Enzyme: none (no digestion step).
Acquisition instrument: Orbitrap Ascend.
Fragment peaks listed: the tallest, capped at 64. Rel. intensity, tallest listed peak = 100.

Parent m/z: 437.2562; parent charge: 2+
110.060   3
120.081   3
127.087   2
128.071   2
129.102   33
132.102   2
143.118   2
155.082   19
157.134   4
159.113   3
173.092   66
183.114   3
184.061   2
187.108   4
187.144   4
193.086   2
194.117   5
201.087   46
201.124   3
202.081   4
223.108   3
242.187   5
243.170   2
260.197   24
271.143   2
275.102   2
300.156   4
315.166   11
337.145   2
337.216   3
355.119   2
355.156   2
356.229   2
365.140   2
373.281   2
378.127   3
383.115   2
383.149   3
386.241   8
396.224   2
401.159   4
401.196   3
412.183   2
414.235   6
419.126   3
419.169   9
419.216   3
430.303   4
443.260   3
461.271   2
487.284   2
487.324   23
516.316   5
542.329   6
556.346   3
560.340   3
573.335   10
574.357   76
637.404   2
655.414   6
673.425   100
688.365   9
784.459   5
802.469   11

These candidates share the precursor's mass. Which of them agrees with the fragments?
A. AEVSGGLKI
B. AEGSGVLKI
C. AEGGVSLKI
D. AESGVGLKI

(A)
Matched ions (b and y): 11 for A, 7 for B, 7 for C and 8 for D.

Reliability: very strong
Fragment annotation: 132.10: y1 | 260.20: y2 | 373.28: y3 | 430.30: y4 | 487.32: y5 | 574.36: y6 | 673.43: y7 | 337.22: y7^2 | 802.47: y8 | 201.09: b2 | 300.16: b3 | 242.19: y2-H2O | 243.17: y2-NH3 | 556.35: y6-H2O | 655.41: y7-H2O | 784.46: y8-H2O | 173.09: a2 | 159.11: internal-VS-CO | 187.11: internal-VS | 202.08: internal-SGG | 315.17: internal-SGGL | 356.23: internal-GGLK